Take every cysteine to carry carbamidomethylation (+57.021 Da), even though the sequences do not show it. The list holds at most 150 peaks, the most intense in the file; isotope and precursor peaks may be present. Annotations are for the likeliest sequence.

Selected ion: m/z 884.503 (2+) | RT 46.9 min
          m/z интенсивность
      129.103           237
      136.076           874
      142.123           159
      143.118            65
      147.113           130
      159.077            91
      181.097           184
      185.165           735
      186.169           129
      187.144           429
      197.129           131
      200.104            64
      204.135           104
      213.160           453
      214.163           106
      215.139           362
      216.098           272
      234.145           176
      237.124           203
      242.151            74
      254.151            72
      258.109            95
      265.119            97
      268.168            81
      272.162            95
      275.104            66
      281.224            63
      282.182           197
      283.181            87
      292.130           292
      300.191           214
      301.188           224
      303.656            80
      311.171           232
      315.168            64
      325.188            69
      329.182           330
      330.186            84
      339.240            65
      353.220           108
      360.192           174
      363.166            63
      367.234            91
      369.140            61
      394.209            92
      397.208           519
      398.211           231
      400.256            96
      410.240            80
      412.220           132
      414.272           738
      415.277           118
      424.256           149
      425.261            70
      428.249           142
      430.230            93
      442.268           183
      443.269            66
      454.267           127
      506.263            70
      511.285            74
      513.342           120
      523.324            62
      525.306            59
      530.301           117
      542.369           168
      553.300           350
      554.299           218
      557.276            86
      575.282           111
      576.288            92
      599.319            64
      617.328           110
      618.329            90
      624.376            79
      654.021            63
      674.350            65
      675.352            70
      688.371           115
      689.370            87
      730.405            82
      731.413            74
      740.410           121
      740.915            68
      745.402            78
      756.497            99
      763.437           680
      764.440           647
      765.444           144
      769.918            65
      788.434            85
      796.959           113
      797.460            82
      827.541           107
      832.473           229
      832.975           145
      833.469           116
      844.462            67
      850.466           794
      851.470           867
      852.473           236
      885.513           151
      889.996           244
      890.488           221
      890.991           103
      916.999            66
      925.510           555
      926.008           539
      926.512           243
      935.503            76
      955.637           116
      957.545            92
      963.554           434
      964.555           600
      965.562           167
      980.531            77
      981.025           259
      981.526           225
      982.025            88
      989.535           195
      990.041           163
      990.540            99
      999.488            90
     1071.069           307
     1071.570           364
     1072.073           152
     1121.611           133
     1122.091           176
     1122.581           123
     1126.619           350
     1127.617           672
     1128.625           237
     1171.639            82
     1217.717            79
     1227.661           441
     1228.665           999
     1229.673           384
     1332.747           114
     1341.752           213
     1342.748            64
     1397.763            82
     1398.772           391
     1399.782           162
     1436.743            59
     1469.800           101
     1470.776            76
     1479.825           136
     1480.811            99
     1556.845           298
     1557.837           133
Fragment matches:
m/z 147.113: y1
m/z 234.145: y2
m/z 397.208: y3
m/z 553.300: y5
m/z 763.437: y7
m/z 850.466: y8
m/z 963.554: y9
m/z 1126.619: y10
m/z 1227.661: y11
m/z 1397.763: y13
m/z 213.160: b2
m/z 300.191: b3
m/z 428.249: b5
m/z 129.103: y1-H2O
m/z 769.918: y15-NH3++
m/z 282.182: b3-H2O
m/z 353.220: b4-H2O
m/z 410.240: b5-H2O
m/z 523.324: b6-H2O
m/z 624.376: b7-H2O
m/z 185.165: a2
m/z 400.256: a5
m/z 216.098: internal SAG
m/z 242.151: internal AGL
m/z 254.151: internal GLT-H2O
m/z 268.168: internal PIG
m/z 272.162: internal GLT
m/z 315.168: internal VSAG
m/z 329.182: internal SAGL
m/z 367.234: internal PIGV
m/z 530.301: internal PIGVY
m/z 617.328: internal PIGVYS
m/z 136.076: Imm-Y
m/z 186.169: a2 isotope
m/z 214.163: b2 isotope
m/z 330.186: internal SAGL isotope
m/z 398.211: y3 isotope
m/z 554.299: y5 isotope
m/z 618.329: internal PIGVYS isotope
m/z 764.440: y7 isotope
m/z 765.444: y7 2nd isotope
m/z 851.470: y8 isotope
m/z 852.473: y8 2nd isotope
First choice: LVSAGLTYISPIGVYSK (confidence 0.70) or IVSAGLTYISPIGVYSK (confidence 0.30)
The I/L forms fit the peaks equally well.

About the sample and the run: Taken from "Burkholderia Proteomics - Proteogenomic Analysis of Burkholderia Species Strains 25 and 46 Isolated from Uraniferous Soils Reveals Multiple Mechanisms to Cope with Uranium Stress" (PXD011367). The origin of the sample is Burkholderia sp. H5.7(2011). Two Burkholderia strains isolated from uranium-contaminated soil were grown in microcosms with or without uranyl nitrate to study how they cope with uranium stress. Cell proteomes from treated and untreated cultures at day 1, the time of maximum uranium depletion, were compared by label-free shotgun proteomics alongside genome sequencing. Conditions of this sample: strain: SRS-46; genome: SAMN08567954; material: cells; treatment: uranyl nitrate; dose: 1000 µM uranium; time: 1 day; medium: 4 M medium with 0.04% yeast extract. Digestion was done with trypsin. Acquired on Q Exactive.